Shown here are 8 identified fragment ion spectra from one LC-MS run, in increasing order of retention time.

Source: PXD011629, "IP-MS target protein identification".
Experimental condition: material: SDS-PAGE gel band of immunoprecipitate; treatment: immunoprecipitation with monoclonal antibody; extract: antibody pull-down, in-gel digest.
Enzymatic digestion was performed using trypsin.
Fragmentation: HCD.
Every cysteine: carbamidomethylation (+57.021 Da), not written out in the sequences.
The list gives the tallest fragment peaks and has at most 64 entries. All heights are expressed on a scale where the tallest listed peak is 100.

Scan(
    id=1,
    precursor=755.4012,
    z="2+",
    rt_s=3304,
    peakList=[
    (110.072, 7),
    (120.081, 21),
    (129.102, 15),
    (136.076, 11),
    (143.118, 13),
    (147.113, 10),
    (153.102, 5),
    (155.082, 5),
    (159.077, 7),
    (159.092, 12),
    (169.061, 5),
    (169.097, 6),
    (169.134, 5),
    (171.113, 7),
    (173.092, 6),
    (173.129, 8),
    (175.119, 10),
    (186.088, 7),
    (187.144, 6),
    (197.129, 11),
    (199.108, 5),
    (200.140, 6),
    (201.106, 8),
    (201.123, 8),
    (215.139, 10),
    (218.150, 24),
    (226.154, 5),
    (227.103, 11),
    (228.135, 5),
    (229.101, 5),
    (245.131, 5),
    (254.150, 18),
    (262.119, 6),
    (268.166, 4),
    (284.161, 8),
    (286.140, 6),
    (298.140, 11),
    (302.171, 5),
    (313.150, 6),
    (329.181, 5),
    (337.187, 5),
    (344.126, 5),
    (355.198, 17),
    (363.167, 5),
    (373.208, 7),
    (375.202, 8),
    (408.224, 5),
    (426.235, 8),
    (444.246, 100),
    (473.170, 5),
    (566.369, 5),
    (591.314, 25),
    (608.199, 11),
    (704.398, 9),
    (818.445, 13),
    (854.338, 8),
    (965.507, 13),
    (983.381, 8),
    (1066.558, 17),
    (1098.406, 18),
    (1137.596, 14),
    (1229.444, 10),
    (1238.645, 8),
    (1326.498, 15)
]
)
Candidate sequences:
  ASLTATFNLFPEAK, confident
Order not shown by the fragments: A1-S2, P11-E12
Fragment annotation: {"F immonium": 120.081, "y1-H2O": 129.102, "y1": 147.113, "int(TA-H2O)": 155.082, "b2": 159.077, "int(TA)": 173.092, "int(LT-CO)": 187.144, "int(LT-H2O)": 197.129, "int(PE-CO)": 199.108, "y2-H2O": 200.140, "y2-NH3": 201.123, "int(LT)": 215.139, "y2": 218.150, "int(PE)": 227.103, "int(NL)": 228.135, "b3-H2O": 254.150, "int(FN)": 262.119, "int(SLT-H2O)": 284.161, "int(PEA)": 298.140, "int(SLT)": 302.171, "y3-H2O": 329.181, "b4-H2O": 355.198, "int(TFN)": 363.167, "b4": 373.208, "int(FNL)": 375.202, "b5-H2O": 426.235, "b5": 444.246, "y5": 591.314, "y6": 704.398, "y7": 818.445, "y8": 965.507, "b10": 1066.558, "y10": 1137.596, "y11": 1238.645}

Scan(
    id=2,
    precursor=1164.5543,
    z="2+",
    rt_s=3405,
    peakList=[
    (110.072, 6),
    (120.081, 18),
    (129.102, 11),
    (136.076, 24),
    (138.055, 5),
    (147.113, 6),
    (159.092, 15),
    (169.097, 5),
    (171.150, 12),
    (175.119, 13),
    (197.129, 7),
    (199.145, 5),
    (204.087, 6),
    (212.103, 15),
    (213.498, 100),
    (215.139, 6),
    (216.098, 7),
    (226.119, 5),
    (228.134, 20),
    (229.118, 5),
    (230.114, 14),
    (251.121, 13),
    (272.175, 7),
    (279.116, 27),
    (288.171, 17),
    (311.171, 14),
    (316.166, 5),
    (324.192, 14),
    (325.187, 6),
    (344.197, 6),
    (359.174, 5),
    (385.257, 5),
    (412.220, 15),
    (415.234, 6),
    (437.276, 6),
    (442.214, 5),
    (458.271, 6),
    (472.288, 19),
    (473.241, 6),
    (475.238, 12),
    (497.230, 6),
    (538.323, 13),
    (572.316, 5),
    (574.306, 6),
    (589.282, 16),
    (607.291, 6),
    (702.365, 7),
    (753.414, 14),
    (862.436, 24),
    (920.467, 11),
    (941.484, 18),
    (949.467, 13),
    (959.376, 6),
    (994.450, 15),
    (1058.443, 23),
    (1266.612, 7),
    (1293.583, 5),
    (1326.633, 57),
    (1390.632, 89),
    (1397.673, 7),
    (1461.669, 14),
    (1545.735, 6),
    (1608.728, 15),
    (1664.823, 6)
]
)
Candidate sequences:
  FMVQTIFAPPNTSDM[+15.9949]EAVWK, probable
Order not shown by the fragments: F1-M2, V3-T5, P10-W19
Fragment annotation: {"F immonium": 120.081, "y1-H2O": 129.102, "y1": 147.113, "W immonium": 159.092, "a2": 251.121, "b2": 279.116, "y2-NH3": 316.166, "int(MVQ)": 359.174, "y3-NH3": 415.234, "b5-H2O": 589.282, "b5": 607.291, "b6-H2O": 702.365, "b8-H2O": 920.467, "y11": 1293.583, "y12-CH4SO": 1326.633, "y12": 1390.632, "y13-CH4SO": 1397.673, "y13": 1461.669, "y14": 1608.728}

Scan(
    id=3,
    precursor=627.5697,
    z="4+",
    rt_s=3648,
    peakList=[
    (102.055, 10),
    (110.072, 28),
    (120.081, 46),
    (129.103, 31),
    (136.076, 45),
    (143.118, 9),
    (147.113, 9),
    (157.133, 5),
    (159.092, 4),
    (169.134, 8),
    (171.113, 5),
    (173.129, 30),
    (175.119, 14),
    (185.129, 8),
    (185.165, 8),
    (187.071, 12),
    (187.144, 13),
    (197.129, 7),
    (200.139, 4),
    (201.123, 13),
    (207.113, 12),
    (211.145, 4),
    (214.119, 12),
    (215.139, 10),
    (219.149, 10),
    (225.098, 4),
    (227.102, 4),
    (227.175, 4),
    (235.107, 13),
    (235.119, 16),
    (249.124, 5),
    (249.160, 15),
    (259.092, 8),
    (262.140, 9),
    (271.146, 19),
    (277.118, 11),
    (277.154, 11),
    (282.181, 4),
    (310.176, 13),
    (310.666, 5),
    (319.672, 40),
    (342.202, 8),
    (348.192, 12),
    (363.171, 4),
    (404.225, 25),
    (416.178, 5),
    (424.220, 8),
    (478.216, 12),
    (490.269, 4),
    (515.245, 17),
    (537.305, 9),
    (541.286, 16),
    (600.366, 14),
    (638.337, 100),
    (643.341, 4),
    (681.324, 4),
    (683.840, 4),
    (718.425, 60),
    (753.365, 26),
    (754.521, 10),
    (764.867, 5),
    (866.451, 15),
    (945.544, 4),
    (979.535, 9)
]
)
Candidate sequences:
  KGDDVKFEEFVAYLIDPHTQR, confident
Order not shown by the fragments: K1-D4, F7-Y13, T19-Q20
Fragment annotation: {"E immonium": 102.055, "H immonium": 110.072, "F immonium": 120.081, "Y immonium": 136.076, "int(VA-CO)": 143.118, "int(VA)": 171.113, "y1": 175.119, "int(AY-CO)": 207.113, "int(LI)": 227.175, "int(AY)": 235.107, "int(PH)": 235.119, "b5-H2O++": 249.124, "int(YL-CO)": 249.160, "int(EE)": 259.092, "y4-H2O++": 262.140, "y4++": 271.146, "int(FE)": 277.118, "int(YL)": 277.154, "y5-H2O++": 310.666, "y5++": 319.672, "int(LID)": 342.202, "int(AYL)": 348.192, "y3": 404.225, "b4": 416.178, "y8++": 490.269, "b5": 515.245, "y4": 541.286, "y5": 638.337, "b6": 643.341, "y6": 753.365, "b13++": 764.867, "y7": 866.451, "y8": 979.535}

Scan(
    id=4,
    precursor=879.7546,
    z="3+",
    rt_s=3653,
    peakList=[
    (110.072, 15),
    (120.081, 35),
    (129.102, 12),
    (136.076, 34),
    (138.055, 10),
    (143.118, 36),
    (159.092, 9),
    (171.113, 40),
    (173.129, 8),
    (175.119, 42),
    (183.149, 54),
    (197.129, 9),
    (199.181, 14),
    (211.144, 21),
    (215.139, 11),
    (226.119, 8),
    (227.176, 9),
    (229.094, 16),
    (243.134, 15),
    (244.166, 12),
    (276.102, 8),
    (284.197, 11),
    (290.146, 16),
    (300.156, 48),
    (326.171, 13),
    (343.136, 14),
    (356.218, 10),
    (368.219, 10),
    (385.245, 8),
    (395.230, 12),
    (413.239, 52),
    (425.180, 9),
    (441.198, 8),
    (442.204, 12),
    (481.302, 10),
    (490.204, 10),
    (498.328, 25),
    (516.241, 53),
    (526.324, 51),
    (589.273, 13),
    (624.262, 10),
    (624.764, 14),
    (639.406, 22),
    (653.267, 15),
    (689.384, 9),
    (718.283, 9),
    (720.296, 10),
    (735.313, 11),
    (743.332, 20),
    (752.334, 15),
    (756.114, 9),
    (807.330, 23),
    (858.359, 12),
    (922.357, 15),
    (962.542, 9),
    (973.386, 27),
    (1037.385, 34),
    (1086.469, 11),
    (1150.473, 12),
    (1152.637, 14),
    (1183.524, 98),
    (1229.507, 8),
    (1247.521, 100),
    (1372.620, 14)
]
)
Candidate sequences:
  GLELLIYFNNNVPIDDSGM[+15.9949]PEDR, confident
Order not shown by the fragments: G1-L2, Y7-V12, G18-M19, P20-E21
Fragment annotation: {"F immonium": 120.081, "Y immonium": 136.076, "a2": 143.118, "b2": 171.113, "y1": 175.119, "int(PI-CO)": 183.149, "int(VP)": 197.129, "int(LL-CO)": 199.181, "int(PI)": 211.144, "int(LE-CO)": 215.139, "int(LL)": 227.176, "int(NN)": 229.094, "int(LE)": 243.134, "y2": 290.146, "b3": 300.156, "int(PID)": 326.171, "int(NNN)": 343.136, "int(LEL)": 356.218, "a4": 385.245, "b4-H2O": 395.230, "b4": 413.239, "int(YFN)": 425.180, "int(PIDD)": 441.198, "int(NNNV)": 442.204, "int(FNNN)": 490.204, "a5": 498.328, "y4": 516.241, "b5": 526.324, "y11++": 624.262, "y11++ isotope": 624.764, "b6": 639.406, "y6": 720.296, "y7-CH4SO": 743.332, "y7": 807.330, "y8-CH4SO": 858.359, "y8": 922.357, "y9-CH4SO": 973.386, "y9": 1037.385, "y10-CH4SO": 1086.469, "y10": 1150.473, "y11-CH4SO": 1183.524, "y11-H2O": 1229.507, "y11": 1247.521}

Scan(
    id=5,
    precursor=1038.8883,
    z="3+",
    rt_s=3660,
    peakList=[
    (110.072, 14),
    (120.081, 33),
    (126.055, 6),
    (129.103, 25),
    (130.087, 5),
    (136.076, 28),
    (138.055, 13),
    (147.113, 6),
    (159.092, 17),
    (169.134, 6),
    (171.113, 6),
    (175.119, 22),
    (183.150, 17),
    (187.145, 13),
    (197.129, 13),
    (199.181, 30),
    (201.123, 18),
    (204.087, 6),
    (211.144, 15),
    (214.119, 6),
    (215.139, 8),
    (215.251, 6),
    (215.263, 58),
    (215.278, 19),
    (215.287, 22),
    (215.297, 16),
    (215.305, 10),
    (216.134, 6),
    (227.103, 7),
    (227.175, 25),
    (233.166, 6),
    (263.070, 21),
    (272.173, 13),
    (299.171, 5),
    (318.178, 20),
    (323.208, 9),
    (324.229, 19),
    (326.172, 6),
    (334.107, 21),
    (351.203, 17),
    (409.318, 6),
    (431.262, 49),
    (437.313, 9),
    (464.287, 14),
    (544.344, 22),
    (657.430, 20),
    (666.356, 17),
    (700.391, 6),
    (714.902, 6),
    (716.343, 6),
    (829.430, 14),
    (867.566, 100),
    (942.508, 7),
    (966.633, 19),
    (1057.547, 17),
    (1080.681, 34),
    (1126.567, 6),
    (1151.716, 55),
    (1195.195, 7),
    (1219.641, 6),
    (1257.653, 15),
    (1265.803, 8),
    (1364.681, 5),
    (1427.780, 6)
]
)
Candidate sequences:
  LLESKEELDSLM[+15.9949]TDETIANVPILILGNK, confident
Order not shown by the fragments: E3-E6, S10-L11, M12-I17, P21-I22, G26-N27
Fragment annotation: {"y1-H2O": 129.103, "y1-NH3": 130.087, "y1": 147.113, "int(VP-CO)": 169.134, "int(LG)": 171.113, "int(PI-CO)": 183.150, "int(TI-CO)": 187.145, "int(VP)": 197.129, "a2": 199.181, "int(SL)": 201.123, "int(PI)": 211.144, "int(NV)": 214.119, "int(TI)": 215.139, "y4++": 216.134, "b2": 227.175, "int(IAN)": 299.171, "y3": 318.178, "int(PIL)": 324.229, "y4": 431.262, "int(PILI)": 437.313, "y5": 544.344, "y6": 657.430, "b6": 700.391, "b7": 829.430, "y8": 867.566, "b8": 942.508, "y9": 966.633, "b9": 1057.547, "y10": 1080.681, "b10-H2O": 1126.567, "y11": 1151.716, "b11": 1257.653}

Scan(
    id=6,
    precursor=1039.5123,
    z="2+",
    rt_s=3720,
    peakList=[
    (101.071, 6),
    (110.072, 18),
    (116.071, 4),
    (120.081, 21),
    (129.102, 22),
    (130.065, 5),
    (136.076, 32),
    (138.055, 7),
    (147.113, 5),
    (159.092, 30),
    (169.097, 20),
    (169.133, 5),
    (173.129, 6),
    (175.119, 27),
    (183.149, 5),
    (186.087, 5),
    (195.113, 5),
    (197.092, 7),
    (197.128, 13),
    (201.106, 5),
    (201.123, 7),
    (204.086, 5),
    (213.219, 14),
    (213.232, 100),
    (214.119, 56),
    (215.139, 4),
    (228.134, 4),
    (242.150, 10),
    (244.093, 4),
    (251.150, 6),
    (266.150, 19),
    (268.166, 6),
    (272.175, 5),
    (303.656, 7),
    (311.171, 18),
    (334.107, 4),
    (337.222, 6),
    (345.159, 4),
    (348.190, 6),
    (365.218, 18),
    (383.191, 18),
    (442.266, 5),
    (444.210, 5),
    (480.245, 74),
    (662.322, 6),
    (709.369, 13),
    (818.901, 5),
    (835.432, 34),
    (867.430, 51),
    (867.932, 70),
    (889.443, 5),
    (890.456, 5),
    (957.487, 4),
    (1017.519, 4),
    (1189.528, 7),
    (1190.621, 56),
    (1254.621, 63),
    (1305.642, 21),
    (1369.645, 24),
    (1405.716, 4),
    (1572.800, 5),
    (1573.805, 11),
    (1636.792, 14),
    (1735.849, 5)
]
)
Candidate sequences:
  VNMPPAVDPAEFFVLM[+15.9949]ER, probable
Order not shown by the fragments: V1-N2, P5-V7, P9-E11, F12-E17
Fragment annotation: {"F immonium": 120.081, "y1": 175.119, "b2-NH3": 197.092, "b2": 214.119, "int(PPA)": 266.150, "int(PAV)": 268.166, "b3": 345.159, "int(PPAV)": 365.218, "int(PAVD)": 383.191, "int(PPAVD)": 480.245, "b7": 709.369, "y14++": 818.901, "y15-CH4SO++": 835.432, "y15++": 867.430, "y15++ isotope": 867.932, "y7": 957.487, "y10-CH4SO": 1190.621, "y10": 1254.621, "y11-CH4SO": 1305.642, "y11": 1369.645, "y14-CH4SO": 1572.800, "y14": 1636.792}

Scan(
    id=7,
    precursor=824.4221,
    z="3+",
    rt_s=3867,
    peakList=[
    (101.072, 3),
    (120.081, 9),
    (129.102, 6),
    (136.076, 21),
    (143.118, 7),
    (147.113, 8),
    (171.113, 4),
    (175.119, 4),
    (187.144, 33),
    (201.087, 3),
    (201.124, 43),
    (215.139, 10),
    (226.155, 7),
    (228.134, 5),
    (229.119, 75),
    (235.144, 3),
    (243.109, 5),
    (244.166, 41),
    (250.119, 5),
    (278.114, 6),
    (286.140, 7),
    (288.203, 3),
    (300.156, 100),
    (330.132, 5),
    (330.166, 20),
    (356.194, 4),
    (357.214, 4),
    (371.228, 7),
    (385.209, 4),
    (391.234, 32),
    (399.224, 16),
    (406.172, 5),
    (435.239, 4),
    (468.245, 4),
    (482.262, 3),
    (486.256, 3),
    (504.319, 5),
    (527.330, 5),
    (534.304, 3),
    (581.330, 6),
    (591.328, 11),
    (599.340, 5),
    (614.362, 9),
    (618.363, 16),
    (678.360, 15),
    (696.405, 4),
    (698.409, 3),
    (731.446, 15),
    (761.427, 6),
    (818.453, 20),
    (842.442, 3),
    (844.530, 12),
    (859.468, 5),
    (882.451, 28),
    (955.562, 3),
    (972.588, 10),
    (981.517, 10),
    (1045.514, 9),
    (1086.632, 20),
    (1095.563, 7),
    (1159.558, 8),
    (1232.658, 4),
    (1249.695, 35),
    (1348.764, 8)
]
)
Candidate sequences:
  TIDIGVVTAEEALNYGFSGVM[+15.9949]LR, confident
Order not shown by the fragments: T1-I2, I4-V6, T8-L13, G16-F17
Fragment annotation: {"F immonium": 120.081, "Y immonium": 136.076, "y1": 175.119, "a2": 187.144, "b2": 215.139, "int(DIG)": 286.140, "y2": 288.203, "int(AEE)": 330.132, "b3": 330.166, "int(GVVT)": 357.214, "int(VVTA)": 371.228, "int(DIGV)": 385.209, "y3": 435.239, "b5-H2O": 482.262, "y5-CH4SO": 527.330, "y4": 534.304, "b6-H2O": 581.330, "y5": 591.328, "b6": 599.340, "y6-CH4SO": 614.362, "y6": 678.360, "b7": 698.409, "y7-CH4SO": 761.427, "y8-CH4SO": 818.453, "y8": 882.451, "b10-H2O": 981.517, "y9": 1045.514, "y10-CH4SO": 1095.563, "y10": 1159.558}
Another precursor seems to contribute: DLAVYNQLLNIFPK/2 at m/z 824.46, with y1 147.113, b2 229.119, y2 244.166, b3 300.156, y3 391.234, b4 399.224, y4 504.319, y5 618.363, y6 731.446, y7 844.530, y8 972.588, y9 1086.632, y10 1249.695, y11 1348.764

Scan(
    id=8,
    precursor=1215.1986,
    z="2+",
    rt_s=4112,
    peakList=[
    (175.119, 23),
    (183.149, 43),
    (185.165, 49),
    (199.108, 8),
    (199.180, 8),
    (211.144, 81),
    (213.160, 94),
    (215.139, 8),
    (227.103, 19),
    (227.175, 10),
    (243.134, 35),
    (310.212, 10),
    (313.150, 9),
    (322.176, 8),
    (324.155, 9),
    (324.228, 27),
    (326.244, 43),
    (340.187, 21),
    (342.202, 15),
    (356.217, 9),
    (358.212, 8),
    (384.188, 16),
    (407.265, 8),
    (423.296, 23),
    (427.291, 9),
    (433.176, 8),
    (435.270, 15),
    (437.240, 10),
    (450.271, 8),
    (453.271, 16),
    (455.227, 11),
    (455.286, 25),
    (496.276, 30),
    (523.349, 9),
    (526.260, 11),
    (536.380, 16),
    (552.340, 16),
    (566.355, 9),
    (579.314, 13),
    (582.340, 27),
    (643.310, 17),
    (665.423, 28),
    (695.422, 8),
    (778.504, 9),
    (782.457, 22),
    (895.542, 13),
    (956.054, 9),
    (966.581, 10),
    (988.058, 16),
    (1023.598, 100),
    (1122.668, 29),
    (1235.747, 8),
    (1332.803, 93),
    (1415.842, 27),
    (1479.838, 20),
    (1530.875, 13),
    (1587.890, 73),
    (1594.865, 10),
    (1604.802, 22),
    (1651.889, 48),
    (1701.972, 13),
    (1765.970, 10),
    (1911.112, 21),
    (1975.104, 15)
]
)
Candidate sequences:
  VILEPLIGDM[+15.9949]PLVGALSIFFLR, confident
Order not shown by the fragments: V1-I2, F20-L21
Fragment annotation: {"y1": 175.119, "int(PL-CO)": 183.149, "a2": 185.165, "int(EP-CO)": 199.108, "int(IL-CO)": 199.180, "int(PL)": 211.144, "b2": 213.160, "int(LE-CO)": 215.139, "int(EP)": 227.103, "int(IL)": 227.175, "int(LE)": 243.134, "int(PLV)": 310.212, "int(LEP-H2O)": 322.176, "int(PLI)": 324.228, "b3": 326.244, "int(LEP)": 340.187, "int(ILE)": 356.217, "a4": 427.291, "int(IGDM[+15.9949])": 433.176, "y3": 435.270, "int(ILEP)": 453.271, "b4": 455.286, "int(PLIGD)": 496.276, "b5": 552.340, "y4": 582.340, "int(PLIGDM[+15.9949])": 643.310, "b6": 665.423, "y5": 695.422, "b7": 778.504, "y6": 782.457, "y7": 895.542, "y18-CH4SO++": 956.054, "y8": 966.581, "y18++": 988.058, "y9": 1023.598, "y10": 1122.668, "y11": 1235.747, "y12": 1332.803, "y13-CH4SO": 1415.842, "y13": 1479.838, "y14-CH4SO": 1530.875, "y15-CH4SO": 1587.890, "y14": 1594.865, "y15": 1651.889, "y18-CH4SO": 1911.112, "y18": 1975.104}